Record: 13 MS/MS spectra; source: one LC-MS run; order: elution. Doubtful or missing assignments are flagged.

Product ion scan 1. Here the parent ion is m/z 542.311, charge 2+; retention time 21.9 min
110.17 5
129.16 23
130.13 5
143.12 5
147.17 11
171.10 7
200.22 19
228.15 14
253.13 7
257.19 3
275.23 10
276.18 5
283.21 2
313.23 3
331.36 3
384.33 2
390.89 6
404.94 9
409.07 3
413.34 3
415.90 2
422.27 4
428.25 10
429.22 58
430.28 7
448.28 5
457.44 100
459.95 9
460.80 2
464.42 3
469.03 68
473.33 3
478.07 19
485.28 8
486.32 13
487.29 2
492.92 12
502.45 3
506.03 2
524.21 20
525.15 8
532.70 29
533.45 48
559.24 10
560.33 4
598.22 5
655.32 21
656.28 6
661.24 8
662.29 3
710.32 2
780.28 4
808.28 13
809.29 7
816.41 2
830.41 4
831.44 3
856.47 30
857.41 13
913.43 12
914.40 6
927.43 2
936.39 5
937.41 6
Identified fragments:
147.17: y1
275.23: y2
429.22: y4
816.41: y7
913.43: y8
457.44: y8^2
492.92: y9^2
171.10: b2
655.32: b6
937.41: b9
129.16: y1-H2O
257.19: y2-H2O
143.12: a2
533.45: precursor-H2O^2
430.28: y4 iso1
656.28: b6 iso1
914.40: y8 iso1
Assignment: VAPSK(cam)DPGKK (medium) / VAPSKD(cam)PGKK (very low)

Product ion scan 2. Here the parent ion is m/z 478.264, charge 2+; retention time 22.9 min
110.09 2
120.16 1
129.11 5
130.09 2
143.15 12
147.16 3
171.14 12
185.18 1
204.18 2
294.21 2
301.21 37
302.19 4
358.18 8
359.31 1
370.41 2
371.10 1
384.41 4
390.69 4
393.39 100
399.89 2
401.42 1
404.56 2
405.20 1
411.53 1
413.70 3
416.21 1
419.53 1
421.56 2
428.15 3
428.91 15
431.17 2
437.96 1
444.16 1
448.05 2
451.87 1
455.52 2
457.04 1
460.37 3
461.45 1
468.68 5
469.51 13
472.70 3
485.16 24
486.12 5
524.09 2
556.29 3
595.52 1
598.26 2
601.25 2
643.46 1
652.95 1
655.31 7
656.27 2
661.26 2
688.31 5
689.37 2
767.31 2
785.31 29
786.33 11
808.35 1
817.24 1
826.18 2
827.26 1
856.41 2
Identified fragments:
147.16: y1
301.21: y3
601.25: y5
688.31: y6
785.31: y7
393.39: y7^2
428.91: y8^2
171.14: b2
655.31: b6
129.11: y1-H2O
143.15: a2
469.51: precursor-H2O^2
656.27: b6 iso1
689.37: y6 iso1
786.33: y7 iso1
Assignment: VAPSK(cam)DPGK (medium)

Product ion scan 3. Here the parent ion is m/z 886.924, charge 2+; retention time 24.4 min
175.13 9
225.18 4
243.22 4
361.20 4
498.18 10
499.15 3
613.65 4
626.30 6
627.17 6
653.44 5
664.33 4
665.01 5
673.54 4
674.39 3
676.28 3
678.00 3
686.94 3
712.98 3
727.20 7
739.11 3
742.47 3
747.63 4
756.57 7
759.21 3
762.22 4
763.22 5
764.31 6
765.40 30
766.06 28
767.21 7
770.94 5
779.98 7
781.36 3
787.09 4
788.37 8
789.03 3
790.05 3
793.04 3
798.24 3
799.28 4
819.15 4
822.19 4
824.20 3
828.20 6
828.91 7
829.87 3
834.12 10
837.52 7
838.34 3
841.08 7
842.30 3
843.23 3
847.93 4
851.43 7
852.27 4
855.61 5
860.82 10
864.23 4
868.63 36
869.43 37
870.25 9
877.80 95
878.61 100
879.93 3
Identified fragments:
175.13: y1
361.20: y2
498.18: y3
626.30: y4
727.20: y5
765.40: y12^2
225.18: b2-H2O
762.22: b7-H2O
763.22: b7-NH3
499.15: y3 iso1
Assignment: QNPSHTDQHTKHWR selected as M+1 (high)

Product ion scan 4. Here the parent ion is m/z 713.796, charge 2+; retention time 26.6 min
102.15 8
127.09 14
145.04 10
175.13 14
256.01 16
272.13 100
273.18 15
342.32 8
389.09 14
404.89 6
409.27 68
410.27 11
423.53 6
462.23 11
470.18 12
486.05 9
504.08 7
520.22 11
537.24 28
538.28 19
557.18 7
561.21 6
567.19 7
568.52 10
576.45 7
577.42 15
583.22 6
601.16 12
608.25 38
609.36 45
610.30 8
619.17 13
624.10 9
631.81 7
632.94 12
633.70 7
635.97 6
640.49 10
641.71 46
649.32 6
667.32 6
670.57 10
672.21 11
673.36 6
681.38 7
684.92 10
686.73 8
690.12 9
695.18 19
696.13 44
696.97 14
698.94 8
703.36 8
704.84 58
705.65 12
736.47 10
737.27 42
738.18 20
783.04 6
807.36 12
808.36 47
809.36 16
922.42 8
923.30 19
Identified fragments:
175.13: y1
272.13: y2
409.27: y3
538.28: y4
609.36: y5
737.27: y6
808.36: y7
404.89: y7^2
923.30: y8
462.23: y8^2
577.42: y10^2
641.71: y11^2
145.04: b2
389.09: b4
504.08: b5
619.17: b6
690.12: b7
520.22: y4-H2O
127.09: b2-H2O
256.01: b3-H2O
486.05: b5-H2O
601.16: b6-H2O
672.21: b7-H2O
704.84: precursor-H2O^2
410.27: y3 iso1
610.30: y5 iso1
673.36: b7-H2O iso1
738.18: y6 iso1
809.36: y7 iso1
Assignment: GSEDDDAQAQ(deam)HPR (low) / GSEDDDAQ(deam)AQHPR (low)

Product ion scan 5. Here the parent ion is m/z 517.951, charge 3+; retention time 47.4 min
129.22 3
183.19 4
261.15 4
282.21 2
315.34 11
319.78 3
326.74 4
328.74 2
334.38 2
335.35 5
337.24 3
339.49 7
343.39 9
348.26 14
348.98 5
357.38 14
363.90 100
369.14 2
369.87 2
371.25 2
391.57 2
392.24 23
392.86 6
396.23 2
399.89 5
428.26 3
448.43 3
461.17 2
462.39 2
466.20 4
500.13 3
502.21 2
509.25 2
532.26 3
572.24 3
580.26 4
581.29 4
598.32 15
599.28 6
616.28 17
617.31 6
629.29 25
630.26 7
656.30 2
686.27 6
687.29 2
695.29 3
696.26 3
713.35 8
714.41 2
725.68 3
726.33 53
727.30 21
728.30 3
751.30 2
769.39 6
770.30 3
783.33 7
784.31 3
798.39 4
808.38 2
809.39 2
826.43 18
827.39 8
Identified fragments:
261.15: y2
461.17: y4
532.26: y5
629.29: y6
315.34: y6^2
726.33: y7
363.90: y7^2
428.26: b3
616.28: b5
713.35: b6
357.38: b6^2
826.43: b7
598.32: b5-H2O
348.26: b6-H2O^2
808.38: b7-H2O
617.31: b5 iso1
630.26: y6 iso1
714.41: b6 iso1
727.30: y7 iso1
827.39: b7 iso1
Assignment: LK(cam)ESTPIPPAAENK (low) / (cam)-LKESTPIPPAAENK (very low)

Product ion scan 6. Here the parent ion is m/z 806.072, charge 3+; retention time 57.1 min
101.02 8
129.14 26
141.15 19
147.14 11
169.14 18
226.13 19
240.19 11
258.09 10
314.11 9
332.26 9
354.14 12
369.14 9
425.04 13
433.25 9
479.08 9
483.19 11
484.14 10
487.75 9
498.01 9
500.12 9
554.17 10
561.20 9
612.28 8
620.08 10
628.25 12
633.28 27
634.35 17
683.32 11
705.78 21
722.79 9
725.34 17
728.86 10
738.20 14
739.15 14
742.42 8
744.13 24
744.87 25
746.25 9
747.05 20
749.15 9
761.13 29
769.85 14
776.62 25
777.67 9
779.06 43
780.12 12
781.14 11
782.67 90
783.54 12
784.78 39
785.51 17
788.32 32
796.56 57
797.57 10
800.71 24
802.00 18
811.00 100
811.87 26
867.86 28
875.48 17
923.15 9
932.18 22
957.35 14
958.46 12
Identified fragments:
147.14: y1
332.26: y3
433.25: y4
875.48: y7
811.00: y14^2
867.86: y15^2
932.18: y16^2
782.67: y20^3
169.14: b2
554.17: b5
683.32: b6
796.56: b7
141.15: a2
561.20: y5 or y9^2
797.57: b7 iso1
Assignment: APQQEELPLSSDM(ox)VEK(cam)QTGKK (medium)

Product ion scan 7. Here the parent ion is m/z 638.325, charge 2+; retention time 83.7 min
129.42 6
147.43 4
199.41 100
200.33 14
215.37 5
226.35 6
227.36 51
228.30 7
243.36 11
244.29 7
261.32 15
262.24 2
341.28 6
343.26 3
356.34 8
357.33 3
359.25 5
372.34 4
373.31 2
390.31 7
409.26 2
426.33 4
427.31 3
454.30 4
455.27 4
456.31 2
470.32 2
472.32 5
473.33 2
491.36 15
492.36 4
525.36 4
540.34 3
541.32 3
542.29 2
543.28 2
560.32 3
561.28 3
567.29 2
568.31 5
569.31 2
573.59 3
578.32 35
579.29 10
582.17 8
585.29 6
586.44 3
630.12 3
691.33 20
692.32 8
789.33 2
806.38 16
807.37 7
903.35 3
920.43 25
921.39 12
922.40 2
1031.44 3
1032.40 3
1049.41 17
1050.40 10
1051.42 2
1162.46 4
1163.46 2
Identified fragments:
261.32: y2
390.31: y3
491.36: y4
578.32: y5
691.33: y6
806.38: y7
920.43: y8
1049.41: y9
525.36: y9^2
1162.46: y10
227.36: b2
356.34: b3
470.32: b4
585.29: b5
243.36: y2-H2O
372.34: y3-H2O
560.32: y5-H2O
789.33: y7-NH3
903.35: y8-NH3
1031.44: y9-H2O
1032.40: y9-NH3
567.29: b5-H2O
568.31: b5-NH3
199.41: a2
492.36: y4 iso1
569.31: b5-NH3 iso1
579.29: y5 iso1
586.44: b5 iso1
692.32: y6 iso1
807.37: y7 iso1
921.39: y8 iso1
1050.40: y9 iso1
1163.46: y10 iso1
Assignment: LLENDLSTENK (high)

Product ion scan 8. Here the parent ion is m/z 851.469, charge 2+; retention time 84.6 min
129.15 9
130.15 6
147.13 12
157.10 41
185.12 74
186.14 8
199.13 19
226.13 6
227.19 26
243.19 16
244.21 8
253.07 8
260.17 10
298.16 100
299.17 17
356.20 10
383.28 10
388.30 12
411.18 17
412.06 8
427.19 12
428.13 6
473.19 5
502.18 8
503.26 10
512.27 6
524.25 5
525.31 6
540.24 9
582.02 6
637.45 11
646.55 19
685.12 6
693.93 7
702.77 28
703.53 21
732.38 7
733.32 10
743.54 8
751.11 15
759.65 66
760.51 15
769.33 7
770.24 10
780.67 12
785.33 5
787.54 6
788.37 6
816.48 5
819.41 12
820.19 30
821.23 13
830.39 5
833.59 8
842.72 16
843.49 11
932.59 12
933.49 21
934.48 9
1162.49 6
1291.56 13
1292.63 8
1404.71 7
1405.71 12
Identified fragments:
147.13: y1
260.17: y2
388.30: y3
503.26: y4
733.32: y6
820.19: y7
933.49: y8
1162.49: y10
582.02: y10^2
1291.56: y11
646.55: y11^2
1404.71: y12
702.77: y12^2
759.65: y13^2
185.12: b2
298.16: b3
411.18: b4
540.24: b5
769.33: b7
129.15: y1-H2O
693.93: y12-H2O^2
157.10: a2
383.28: a4
512.27: a5
637.45: b6-NH3 or y11-H2O^2
842.72: precursor-H2O^2
821.23: y7 iso1
934.48: y8 iso1
1292.63: y11 iso1
Assignment: AILLENDLSTEN(deam)KLK (low) / AILLEN(deam)DLSTENKLK (low)

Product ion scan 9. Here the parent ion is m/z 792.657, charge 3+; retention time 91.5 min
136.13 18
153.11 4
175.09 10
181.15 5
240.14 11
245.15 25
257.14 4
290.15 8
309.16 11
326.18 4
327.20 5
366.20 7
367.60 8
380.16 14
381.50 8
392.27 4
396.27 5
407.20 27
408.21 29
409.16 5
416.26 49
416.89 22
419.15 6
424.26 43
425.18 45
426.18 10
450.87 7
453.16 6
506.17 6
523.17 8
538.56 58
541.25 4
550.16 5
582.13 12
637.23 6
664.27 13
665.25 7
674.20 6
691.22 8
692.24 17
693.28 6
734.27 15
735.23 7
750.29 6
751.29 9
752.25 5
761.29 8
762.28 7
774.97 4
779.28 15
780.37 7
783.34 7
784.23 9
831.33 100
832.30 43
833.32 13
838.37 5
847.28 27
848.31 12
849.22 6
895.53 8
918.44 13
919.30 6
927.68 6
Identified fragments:
175.09: y1
290.15: y2
419.15: y3
637.23: y5
734.27: y6
831.33: y7
416.26: y7^2
538.56: y9^2
582.13: y10^2
257.14: b2
424.26: b3
523.17: b4
691.22: b6
240.14: b2-NH3
326.18: b3-H3PO4
425.18: b4-H3PO4
506.17: b4-NH3
674.20: b6-NH3
664.27: b7-H3PO4
751.29: b8-H3PO4
838.37: b9-H3PO4
918.44: b9-H2O or y17-H2O^2
136.13: Y immonium
426.18: b4-H3PO4 iso1
665.25: b7-H3PO4 iso1
735.23: y6 iso1
752.25: b8-H3PO4 iso1
832.30: y7 iso1
Assignment: QQS(ph)VPAASSYDSPM(ox)PPSMEDR (medium) / QQSVPAASS(ph)YDSPM(ox)PPSMEDR (very low) / QQSVPAASSYDS(ph)PM(ox)PPSMEDR (very low)

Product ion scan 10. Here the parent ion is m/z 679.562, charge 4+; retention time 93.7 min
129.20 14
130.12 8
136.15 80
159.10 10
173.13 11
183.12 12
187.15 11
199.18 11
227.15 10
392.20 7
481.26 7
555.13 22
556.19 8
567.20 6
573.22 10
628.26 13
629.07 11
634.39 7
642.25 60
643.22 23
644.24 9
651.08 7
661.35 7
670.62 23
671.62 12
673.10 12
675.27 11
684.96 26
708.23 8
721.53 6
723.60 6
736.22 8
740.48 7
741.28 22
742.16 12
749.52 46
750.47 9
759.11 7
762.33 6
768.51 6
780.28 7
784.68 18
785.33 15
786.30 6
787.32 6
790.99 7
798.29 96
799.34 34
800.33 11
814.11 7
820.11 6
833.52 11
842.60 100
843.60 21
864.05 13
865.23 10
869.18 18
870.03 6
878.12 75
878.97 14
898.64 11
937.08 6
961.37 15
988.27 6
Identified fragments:
392.20: y3
642.25: y5
741.28: y6
798.29: y7
961.37: y8
481.26: y8^2
573.22: b5
736.22: b6
628.26: b10^2
684.96: b11^2
749.52: b12^2
784.68: b13^2
842.60: b14^2
878.12: b15^2
780.28: y7-H2O
740.48: b12-H2O^2
833.52: b14-H2O^2
708.23: a6
675.27: precursor-H2O^4
136.15: Y immonium
643.22: y5 iso1
742.16: y6 iso1
799.34: y7 iso1
Assignment: K(cam)DSGQYEKDFLEADAYGVSYNMK (low) / KD(cam)SGQYEKDFLEADAYGVSYNMK (very low) / (cam)-KDSGQYEKDFLEADAYGVSYNMK (very low) / KDSGQYEK(cam)DFLEADAYGVSYNMK (very low)

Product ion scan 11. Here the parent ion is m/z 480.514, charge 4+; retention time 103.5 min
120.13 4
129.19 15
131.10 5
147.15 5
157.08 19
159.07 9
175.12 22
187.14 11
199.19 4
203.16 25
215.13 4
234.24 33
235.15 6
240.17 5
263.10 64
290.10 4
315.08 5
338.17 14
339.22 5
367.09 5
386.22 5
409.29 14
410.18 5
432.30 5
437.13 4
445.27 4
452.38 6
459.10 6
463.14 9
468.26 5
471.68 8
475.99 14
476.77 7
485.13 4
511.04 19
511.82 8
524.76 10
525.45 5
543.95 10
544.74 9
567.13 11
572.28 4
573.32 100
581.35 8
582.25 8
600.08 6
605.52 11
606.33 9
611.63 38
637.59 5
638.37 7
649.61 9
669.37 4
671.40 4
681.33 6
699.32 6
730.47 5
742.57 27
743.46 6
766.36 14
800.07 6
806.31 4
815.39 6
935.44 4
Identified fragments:
147.15: y1
234.24: y2
935.44: y8
468.26: y8^2
581.35: y10^2
766.36: y13^2
511.04: y13^3
573.32: y15^3
611.63: y16^3
203.16: b2
290.10: b3
129.19: y1-H2O
175.12: a2 or y3^2
524.76: y9^2 or b14^3
Assignment: SDSVAK(cam)LILETVKEDSK (fairly high)

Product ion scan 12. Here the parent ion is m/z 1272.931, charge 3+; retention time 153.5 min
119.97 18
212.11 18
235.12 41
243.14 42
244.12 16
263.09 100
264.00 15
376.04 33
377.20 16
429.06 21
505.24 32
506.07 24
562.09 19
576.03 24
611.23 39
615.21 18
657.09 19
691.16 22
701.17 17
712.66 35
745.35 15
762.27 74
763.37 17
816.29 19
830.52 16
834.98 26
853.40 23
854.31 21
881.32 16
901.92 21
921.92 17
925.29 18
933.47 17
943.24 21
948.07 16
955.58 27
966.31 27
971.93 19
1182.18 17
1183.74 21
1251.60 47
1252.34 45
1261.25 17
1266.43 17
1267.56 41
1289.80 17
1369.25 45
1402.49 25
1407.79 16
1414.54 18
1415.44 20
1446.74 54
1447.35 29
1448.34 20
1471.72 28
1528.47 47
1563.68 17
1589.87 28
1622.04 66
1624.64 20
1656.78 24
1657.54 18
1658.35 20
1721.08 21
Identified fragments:
611.23: y5
853.40: y7
966.31: y8
712.66: y12^2
955.58: y16^2
1563.68: y27^2
1721.08: y30^2
263.09: b2
376.04: b3
505.24: b4
576.03: b5
691.16: b6
762.27: b7
925.29: b8
235.12: a2
119.97: F immonium
763.37: b7 iso1
Assignment: DFLEADAYGVSYNM(ox)KADIEDELDKTIELFSTEK selected as M+1 (low) / DFLEADAYGVSYN(deam)M(ox)KADIEDELDKTIELFSTEK (very low)

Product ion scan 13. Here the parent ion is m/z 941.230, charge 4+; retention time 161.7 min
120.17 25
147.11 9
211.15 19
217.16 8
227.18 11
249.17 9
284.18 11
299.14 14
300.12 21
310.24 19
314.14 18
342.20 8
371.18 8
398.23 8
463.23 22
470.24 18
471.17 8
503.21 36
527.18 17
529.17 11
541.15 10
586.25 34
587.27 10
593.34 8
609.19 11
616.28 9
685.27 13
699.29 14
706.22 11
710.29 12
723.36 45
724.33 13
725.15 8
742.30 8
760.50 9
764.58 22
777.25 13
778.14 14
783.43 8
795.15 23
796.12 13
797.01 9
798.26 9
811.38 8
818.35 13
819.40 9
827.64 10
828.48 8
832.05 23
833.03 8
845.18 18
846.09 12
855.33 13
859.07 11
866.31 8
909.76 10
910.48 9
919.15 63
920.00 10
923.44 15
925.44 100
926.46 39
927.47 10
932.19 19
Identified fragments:
147.11: y1
586.25: y5
699.29: y6
925.44: y8
463.23: y8^2
685.27: y12^2
299.14: b3
398.23: b4
527.18: b5
723.36: b7
811.38: y7-NH3
587.27: y5 iso1
724.33: b7 iso1
926.46: y8 iso1
Assignment: LGQVEPVPWADAFAGPEDDLDLGPFSLPELPLQTK (fairly high)

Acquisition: Digestion: trypsin. Precursor fragmentation: HCD. MS2 resolution: low (0.5 m/z tolerance).